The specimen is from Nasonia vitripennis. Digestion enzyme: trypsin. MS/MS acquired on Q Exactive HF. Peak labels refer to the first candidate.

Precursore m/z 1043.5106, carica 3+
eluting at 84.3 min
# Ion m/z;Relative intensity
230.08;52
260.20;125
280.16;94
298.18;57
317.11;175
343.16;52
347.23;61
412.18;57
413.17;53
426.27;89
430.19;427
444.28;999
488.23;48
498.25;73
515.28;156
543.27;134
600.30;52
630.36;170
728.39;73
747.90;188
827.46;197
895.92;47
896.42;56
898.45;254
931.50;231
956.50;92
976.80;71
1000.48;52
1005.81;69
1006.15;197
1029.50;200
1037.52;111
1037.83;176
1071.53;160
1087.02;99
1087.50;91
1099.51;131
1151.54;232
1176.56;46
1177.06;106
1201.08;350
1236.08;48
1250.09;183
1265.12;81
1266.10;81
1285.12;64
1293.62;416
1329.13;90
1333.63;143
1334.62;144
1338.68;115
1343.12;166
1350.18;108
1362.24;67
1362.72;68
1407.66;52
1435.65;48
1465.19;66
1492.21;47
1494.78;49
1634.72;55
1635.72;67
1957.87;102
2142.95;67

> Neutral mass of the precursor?
Neutral mass: 3127.510 Da; formula: (m/z − 1.00728) × 3.

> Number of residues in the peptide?
It contains 26 residues.

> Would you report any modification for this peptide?
No.

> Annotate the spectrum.
444.28 is y4 | 430.19 is b4 | 1293.62 is y21^2 | 1201.08 is y19^2 | 898.45 is y14^2 | 1151.54 is y18^2 | 931.50 is y8 | 1029.50 is y16^2 | 827.46 is b8 | 747.90 is y12^2 | 1250.09 is b21^2 | 1037.83 is precursor-NH3^3 | 317.11 is int. SND | 630.36 is y5 | 1343.12 is b22^2 | 1071.53 is b10 | 515.28 is a5 | 1334.62 is b22-NH3^2 | 1333.63 is b12 | 543.27 is b5 | 1099.51 is b18^2 | 260.20 is y2 | 1338.68 is y11 | 1037.52 is precursor-H2O^3 | 1350.18 is y22^2 | 1177.06 is b20^2 iso1 | 1087.02 is y17^2 | 280.16 is int. PSL-H2O | 956.50 is b9 | 426.27 is y4-H2O | 1265.12 is y20^2 | 728.39 is b7 | 976.80 is y24^3 | 1635.72 is b14 iso1 | 1285.12 is y21-NH3^2 | 347.23 is y3 | 412.18 is b4-H2O | 298.18 is int. PSL | 896.42 is b15^2 iso1 | 1634.72 is b14 | 413.17 is b4-NH3 | 230.08 is int. ND | 343.16 is int. NDL | 1407.66 is y23^2 | 600.30 is b6 | 1494.78 is y12 | 488.23 is int. PGFW | 895.92 is b15^2 | 1176.56 is b20^2

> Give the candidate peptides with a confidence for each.
LSNDLGKVEDFDWDRPFYPGFWPSLK
Match probability: 0.99
Alternatives: none in contention